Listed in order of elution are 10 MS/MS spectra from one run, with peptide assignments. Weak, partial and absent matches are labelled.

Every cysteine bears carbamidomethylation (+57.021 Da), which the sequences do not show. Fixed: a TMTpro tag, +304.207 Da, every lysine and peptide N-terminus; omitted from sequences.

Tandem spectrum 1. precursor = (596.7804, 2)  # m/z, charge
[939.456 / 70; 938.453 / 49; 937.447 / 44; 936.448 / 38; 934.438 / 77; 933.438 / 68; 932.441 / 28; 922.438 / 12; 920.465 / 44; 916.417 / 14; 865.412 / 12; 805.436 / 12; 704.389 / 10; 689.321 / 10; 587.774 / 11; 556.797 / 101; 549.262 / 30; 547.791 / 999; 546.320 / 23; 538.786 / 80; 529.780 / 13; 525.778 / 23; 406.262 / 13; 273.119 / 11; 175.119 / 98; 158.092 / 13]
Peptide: TAS(+79.97)TGTDR
Probability: 0.95
Monoisotopic mass: 1191.5457 Da | Precursor error: +0.4 ppm | Matched intensity: 67% | Protein: E3 ubiquitin-protein ligase Topors (TOPORS, Q9NS56) | Observed mass: 1191.546 Da | Order not shown by the fragments: A2-S3, T4-D7
Peak assignments:
158.092: y1-NH3
175.119: y1
273.119: y2-NH3
406.262: b1
546.320: b3-H3PO4
547.791: p-H3PO4(2+)
549.262: y5
587.774: p-H2O(2+)
689.321: y7-H3PO4
704.389: b5-H3PO4
805.436: b6-H3PO4
920.465: b7-H3PO4

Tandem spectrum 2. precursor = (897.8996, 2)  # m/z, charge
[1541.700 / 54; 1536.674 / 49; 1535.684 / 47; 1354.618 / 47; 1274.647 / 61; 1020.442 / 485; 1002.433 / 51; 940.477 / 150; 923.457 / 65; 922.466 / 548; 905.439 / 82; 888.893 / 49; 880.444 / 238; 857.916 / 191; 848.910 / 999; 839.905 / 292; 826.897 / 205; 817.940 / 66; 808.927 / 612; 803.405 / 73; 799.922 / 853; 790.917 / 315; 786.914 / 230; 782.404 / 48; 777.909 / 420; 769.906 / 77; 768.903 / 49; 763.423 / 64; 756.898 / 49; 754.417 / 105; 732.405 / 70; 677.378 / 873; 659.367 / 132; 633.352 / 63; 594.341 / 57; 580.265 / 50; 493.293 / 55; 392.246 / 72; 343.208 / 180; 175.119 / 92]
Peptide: STTT(+79.97)PPRCS(+79.97)PAR
Probability: 0.99
Monoisotopic mass: 1793.7857 Da | Precursor error: -0.6 ppm | Matched intensity: 43% | Protein: Helicase SRCAP (SRCAP, Q6ZRS2) | Observed mass: 1793.785 Da | Order not shown by the fragments: P5-S9, P10-A11
Peak assignments:
175.119: y1
343.208: y3
392.246: b1
493.293: b2
594.341: b3
677.378: b4-H3PO4
848.910: p-H3PO4(2+)
888.893: p-H2O(2+)
922.466: y8-H3PO4
1002.433: y8-H2O
1020.442: y8
1354.618: b9-H3PO4

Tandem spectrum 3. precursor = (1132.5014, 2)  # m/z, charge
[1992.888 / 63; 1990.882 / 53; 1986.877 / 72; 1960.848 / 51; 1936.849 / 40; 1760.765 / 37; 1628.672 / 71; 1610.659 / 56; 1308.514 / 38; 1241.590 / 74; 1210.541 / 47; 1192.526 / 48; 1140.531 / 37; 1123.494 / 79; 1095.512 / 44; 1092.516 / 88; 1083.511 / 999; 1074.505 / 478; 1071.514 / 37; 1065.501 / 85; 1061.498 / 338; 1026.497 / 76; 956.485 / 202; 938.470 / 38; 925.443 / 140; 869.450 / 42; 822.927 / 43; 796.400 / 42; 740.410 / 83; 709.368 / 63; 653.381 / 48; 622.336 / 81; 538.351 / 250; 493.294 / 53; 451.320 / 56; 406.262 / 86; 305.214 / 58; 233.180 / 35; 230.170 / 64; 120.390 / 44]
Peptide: TSESSETS(+79.97)DSESDSK
Probability: 0.98
Monoisotopic mass: 2262.9874 Da | Precursor error: +0.4 ppm | Matched intensity: 64% | Protein: Neuronal PAS domain-containing protein 3 (NPAS3, Q8IXF0) | Observed mass: 2262.988 Da | Order not shown by the fragments: none
Peak assignments:
305.214: intact tag
406.262: b1
451.320: y1
493.294: b2
538.351: y2
622.336: b3
653.381: y3
709.368: b4
740.410: y4
796.400: b5
869.450: y5
925.443: b6
938.470: y6-H2O
956.485: y6
1026.497: b7
1071.514: y7
1083.511: p-H3PO4(2+)
1095.512: b8-H3PO4
1123.494: p-H2O(2+)
1140.531: y8-H3PO4
1210.541: b9-H3PO4
1241.590: y9-H3PO4
1308.514: b9
1628.672: b13-H3PO4
1760.765: y14-H3PO4

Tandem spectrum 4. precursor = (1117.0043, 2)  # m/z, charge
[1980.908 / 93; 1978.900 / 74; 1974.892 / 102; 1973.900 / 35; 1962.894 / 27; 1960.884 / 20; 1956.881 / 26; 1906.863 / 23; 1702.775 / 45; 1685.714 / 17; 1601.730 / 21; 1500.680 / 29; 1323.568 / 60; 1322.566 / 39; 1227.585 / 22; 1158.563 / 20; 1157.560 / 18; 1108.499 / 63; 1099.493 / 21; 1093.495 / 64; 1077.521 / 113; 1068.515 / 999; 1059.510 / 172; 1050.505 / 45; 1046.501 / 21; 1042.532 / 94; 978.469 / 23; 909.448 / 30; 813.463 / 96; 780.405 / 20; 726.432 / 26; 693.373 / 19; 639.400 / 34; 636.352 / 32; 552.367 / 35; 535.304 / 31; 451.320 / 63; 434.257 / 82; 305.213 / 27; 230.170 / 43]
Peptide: ETTGSES(+79.97)DGGDSSSTK
Probability: 0.99
Monoisotopic mass: 2231.9928 Da | Precursor error: +0.6 ppm | Matched intensity: 31% | Protein: SH3 domain-containing kinase-binding protein 1 (SH3KBP1, Q96B97) | Observed mass: 2231.994 Da | Order not shown by the fragments: G9-D11
Peak assignments:
305.213: intact tag
434.257: b1
451.320: y1
535.304: b2
552.367: y2
636.352: b3
639.400: y3
693.373: b4
726.432: y4
780.405: b5
813.463: y5
909.448: b6
978.469: b7-H3PO4
1042.532: y8
1093.495: b8-H3PO4
1108.499: p-NH3(2+)
1157.560: y9
1158.563: y9 M+1
1322.566: b11-H3PO4
1323.568: b11-H3PO4 M+1

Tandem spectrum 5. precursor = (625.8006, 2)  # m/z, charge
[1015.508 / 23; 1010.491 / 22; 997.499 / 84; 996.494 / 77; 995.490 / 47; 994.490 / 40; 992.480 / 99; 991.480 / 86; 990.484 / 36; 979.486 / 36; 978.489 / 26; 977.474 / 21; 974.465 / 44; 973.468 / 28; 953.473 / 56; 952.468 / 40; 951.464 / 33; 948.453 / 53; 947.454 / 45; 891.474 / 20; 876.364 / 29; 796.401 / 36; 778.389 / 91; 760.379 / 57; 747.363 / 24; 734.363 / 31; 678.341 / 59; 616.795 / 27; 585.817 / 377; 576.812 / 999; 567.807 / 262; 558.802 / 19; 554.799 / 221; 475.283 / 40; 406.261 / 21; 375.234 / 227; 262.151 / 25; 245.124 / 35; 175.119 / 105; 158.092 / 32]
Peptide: TS(+79.97)TSDLSR
Probability: 0.95
Monoisotopic mass: 1249.5876 Da | Precursor error: -0.8 ppm | Matched intensity: 48% | Protein: Rho GTPase-activating protein 21 (ARHGAP21, Q5T5U3) | Observed mass: 1249.587 Da | Order not shown by the fragments: T3-D5
Peak assignments:
158.092: y1-NH3
175.119: y1
245.124: y2-NH3
262.151: y2
375.234: y3
406.261: b1
475.283: b2-H3PO4
576.812: p-H3PO4(2+)
616.795: p-H2O(2+)
678.341: y6
747.363: y7-H3PO4
778.389: b5-H3PO4
876.364: b5
891.474: b6-H3PO4

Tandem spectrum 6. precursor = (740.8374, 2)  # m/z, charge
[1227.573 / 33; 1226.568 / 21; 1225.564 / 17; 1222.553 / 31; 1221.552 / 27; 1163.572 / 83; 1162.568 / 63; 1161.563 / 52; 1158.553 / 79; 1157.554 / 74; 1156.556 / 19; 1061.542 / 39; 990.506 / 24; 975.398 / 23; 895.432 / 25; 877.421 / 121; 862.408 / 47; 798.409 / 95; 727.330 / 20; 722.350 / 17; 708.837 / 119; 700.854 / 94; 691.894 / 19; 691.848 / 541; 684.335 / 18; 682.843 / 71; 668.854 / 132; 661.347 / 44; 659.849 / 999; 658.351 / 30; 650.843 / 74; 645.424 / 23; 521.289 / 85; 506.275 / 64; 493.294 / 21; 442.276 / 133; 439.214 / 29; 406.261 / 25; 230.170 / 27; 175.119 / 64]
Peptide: TDAS(+79.97)TDLAM(+15.99)R
Probability: 0.98
Monoisotopic mass: 1479.6601 Da | Precursor error: +0.1 ppm | Matched intensity: 40% | Protein: Protein Daple (CCDC88C, Q9P219) | Observed mass: 1479.660 Da | Order not shown by the fragments: A3-S4, T5-D6, L7-M9
Peak assignments:
175.119: y1
406.261: b1
442.276: y4-CH4SO
493.294: a2
506.275: y4
521.289: b2
658.351: y6-CH4SO
661.347: b4-H3PO4
691.848: p-H3PO4(2+)
708.837: p-CH4SO(2+)
722.350: y6
862.408: y8-H3PO4
877.421: b6-H3PO4
975.398: b6
990.506: b7-H3PO4
1061.542: b8-H3PO4

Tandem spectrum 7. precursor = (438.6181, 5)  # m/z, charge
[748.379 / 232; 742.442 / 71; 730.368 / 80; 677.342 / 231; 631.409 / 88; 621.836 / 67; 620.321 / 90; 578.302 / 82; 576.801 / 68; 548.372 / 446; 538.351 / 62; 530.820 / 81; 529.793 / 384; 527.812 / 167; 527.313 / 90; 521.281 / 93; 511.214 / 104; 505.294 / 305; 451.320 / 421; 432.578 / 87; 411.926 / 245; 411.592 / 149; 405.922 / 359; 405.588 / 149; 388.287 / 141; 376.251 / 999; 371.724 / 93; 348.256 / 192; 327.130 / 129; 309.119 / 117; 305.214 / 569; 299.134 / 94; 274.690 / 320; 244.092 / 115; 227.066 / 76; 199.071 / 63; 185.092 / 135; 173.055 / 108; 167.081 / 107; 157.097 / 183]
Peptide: AEDGATPSPSNET(+79.97)PK
Probability: 0.75
Other possibilities: AEDGATPSPS(+79.97)NETPK, 0.10; AEDGATPS(+79.97)PSNETPK, 0.05
Positional isomers that this scan does not fully resolve.
Protein: Myristoylated alanine-rich C-kinase substrate (MARCKS, P29966) | Observed mass: 2188.054 Da
Peak assignments (top candidate):
157.097: internal PS-CO
167.081: internal PS-H2O
173.055: internal DG
185.092: internal PS
244.092: internal NE
274.690: y2(2+)
299.134: internal PSN
305.214: intact tag
348.256: a1
376.251: b1
451.320: y1
505.294: b2
529.793: y7-H3PO4(2+)
548.372: y2
620.321: b3
621.836: y9-H3PO4(2+)
631.409: y3-H3PO4
677.342: b4
730.368: b5-H2O
748.379: b5

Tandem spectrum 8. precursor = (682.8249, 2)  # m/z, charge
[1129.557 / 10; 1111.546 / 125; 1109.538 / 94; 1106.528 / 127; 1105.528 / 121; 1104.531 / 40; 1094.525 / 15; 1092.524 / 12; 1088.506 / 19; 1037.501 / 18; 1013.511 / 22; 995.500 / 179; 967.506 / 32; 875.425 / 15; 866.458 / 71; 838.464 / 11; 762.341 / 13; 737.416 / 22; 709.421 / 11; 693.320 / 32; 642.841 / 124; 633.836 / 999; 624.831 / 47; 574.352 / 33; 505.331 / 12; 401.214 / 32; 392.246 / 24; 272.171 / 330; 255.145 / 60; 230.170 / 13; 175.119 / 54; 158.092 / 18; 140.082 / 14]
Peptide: SLS(+79.97)YEEPR
Probability: 0.99
Monoisotopic mass: 1363.6346 Da | Precursor error: +0.5 ppm | Matched intensity: 69% | Protein: mRNA-decapping enzyme 1B (DCP1B, Q8IZD4) | Observed mass: 1363.635 Da | Order not shown by the fragments: Y4-E5
Peak assignments:
158.092: y1-NH3
175.119: y1
255.145: y2-NH3
272.171: y2
392.246: b1
401.214: y3
505.331: b2
574.352: b3-H3PO4
633.836: p-H3PO4(2+)
693.320: y5
737.416: b4-H3PO4
762.341: y6-H3PO4
866.458: b5-H3PO4
875.425: y7-H3PO4
995.500: b6-H3PO4

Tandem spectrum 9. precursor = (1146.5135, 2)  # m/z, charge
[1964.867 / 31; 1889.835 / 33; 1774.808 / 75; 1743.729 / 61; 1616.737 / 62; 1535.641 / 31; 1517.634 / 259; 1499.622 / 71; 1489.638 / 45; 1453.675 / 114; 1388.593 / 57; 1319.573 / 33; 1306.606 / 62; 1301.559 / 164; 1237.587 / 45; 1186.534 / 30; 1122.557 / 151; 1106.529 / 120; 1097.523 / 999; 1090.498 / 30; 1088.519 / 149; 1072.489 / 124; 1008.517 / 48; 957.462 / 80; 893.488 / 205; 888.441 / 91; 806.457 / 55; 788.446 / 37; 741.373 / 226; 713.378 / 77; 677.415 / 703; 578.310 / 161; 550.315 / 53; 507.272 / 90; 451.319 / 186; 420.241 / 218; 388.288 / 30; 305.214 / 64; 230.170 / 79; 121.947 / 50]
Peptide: DSAYFS(+79.97)DNDSEPEK
Probability: 0.99
Monoisotopic mass: 2291.0128 Da | Precursor error: -0.2 ppm | Matched intensity: 87% | Protein: Serine/threonine-protein kinase LMTK2 (LMTK2, Q8IWU2) | Observed mass: 2291.012 Da | Order not shown by the fragments: P12-E13
Peak assignments:
305.214: intact tag
420.241: b1
451.319: y1
507.272: b2
550.315: a3
578.310: b3
677.415: y3
713.378: a4
741.373: b4
788.446: y4-H2O
806.457: y4
888.441: b5
893.488: y5
957.462: b6-H3PO4
1008.517: y6
1072.489: b7-H3PO4
1097.523: p-H3PO4(2+)
1122.557: y7
1186.534: b8-H3PO4
1237.587: y8
1301.559: b9-H3PO4
1306.606: y9-H3PO4
1388.593: b10-H3PO4
1453.675: y10-H3PO4
1517.634: b11-H3PO4
1616.737: y11-H3PO4
1743.729: b13-H3PO4
1774.808: y13-H3PO4

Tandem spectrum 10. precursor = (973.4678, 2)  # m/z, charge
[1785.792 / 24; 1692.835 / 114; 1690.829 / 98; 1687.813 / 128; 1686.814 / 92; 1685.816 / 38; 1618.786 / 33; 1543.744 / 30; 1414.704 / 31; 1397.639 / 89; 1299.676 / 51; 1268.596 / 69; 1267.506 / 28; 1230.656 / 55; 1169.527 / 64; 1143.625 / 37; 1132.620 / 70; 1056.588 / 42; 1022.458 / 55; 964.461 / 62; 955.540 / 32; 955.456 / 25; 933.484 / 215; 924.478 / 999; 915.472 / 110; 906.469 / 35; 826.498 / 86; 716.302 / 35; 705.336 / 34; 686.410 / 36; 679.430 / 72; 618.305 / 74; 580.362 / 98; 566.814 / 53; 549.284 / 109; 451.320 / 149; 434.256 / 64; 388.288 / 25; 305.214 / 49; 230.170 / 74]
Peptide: EDS(+79.97)SSTEFVEK
Probability: 0.95
Monoisotopic mass: 1944.9215 Da | Precursor error: -0.2 ppm | Matched intensity: 66% | Protein: Sorting nexin-2 (SNX2, O60749) | Observed mass: 1944.921 Da | Order not shown by the fragments: none
Peak assignments:
305.214: intact tag
434.256: b1
451.320: y1
549.284: b2
580.362: y2
618.305: b3-H3PO4
679.430: y3
705.336: b4-H3PO4
826.498: y4
924.478: p-H3PO4(2+)
955.540: y5
964.461: p-H2O(2+)
1022.458: b7-H3PO4
1056.588: y6
1143.625: y7
1169.527: b8-H3PO4
1230.656: y8
1267.506: b8
1268.596: b9-H3PO4
1299.676: y9-H3PO4
1397.639: y9
1414.704: y10-H3PO4

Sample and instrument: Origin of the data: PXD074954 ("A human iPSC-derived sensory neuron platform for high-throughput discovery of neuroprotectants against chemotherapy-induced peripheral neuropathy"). Source species: Homo sapiens. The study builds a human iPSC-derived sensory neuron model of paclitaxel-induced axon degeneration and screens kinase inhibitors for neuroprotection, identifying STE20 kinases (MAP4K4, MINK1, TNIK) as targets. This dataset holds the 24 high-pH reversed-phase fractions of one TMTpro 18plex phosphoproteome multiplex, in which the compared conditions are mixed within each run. Sample conditions: run type: fraction series; extract: Fe-NTA phosphopeptide enrichment; fraction: 7. Protease for the digest: trypsin. Instrument: Orbitrap Ascend, HCD.